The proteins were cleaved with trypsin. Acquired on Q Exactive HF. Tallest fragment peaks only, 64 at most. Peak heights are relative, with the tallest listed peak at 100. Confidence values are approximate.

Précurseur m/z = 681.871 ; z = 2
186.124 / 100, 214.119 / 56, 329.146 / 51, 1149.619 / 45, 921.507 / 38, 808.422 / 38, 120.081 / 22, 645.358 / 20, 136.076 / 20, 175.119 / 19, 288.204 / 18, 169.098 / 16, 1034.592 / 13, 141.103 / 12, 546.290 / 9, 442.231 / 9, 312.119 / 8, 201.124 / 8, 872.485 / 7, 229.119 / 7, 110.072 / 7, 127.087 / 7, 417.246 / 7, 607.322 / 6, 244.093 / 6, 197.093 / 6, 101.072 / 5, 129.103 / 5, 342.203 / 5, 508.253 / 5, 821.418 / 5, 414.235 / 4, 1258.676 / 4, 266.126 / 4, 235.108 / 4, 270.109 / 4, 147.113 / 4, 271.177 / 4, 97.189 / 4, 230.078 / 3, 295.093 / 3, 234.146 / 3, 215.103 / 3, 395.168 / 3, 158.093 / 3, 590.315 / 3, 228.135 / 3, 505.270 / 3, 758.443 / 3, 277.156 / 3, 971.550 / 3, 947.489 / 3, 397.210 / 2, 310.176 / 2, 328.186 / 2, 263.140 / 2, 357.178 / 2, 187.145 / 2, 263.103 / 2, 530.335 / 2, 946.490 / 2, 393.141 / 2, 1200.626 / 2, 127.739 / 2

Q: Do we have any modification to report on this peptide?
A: The answer is no.

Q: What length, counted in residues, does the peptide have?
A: 11 residues.

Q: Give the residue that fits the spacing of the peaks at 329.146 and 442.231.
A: The difference is 113.085, which corresponds to leucine or isoleucine (L/I), residue mass 113.084.

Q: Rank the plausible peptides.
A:
  NVDILYVEEIR (high, 99%)

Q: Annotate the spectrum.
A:
m/z 186.124: a2
m/z 214.119: b2
m/z 329.146: b3
m/z 1149.619: y9
m/z 921.507: y7
m/z 808.422: y6
m/z 645.358: y5
m/z 136.076: imm. Y
m/z 175.119: y1
m/z 288.204: y2
m/z 1034.592: y8
m/z 546.290: y4
m/z 442.231: b4
m/z 312.119: b3-NH3
m/z 201.124: DI-CO internal
m/z 229.119: DI internal
m/z 417.246: y3
m/z 197.093: b2-NH3
m/z 342.203: DIL internal
m/z 414.235: a4
m/z 271.177: y2-NH3
m/z 215.103: VD internal
m/z 158.093: y1-NH3
m/z 505.270: DILY internal
m/z 277.156: LY internal
m/z 328.186: VDI internal
m/z 263.140: YV internal
m/z 946.490: b8

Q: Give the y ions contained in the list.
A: y1, y2, y3, y4, y5, y6, y7, y8 and y9.

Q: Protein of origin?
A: Hexamerin-like protein 2 (E0WBM7, Locusta migratoria), residues 311 to 321; it is shared, with other genes numbering 1.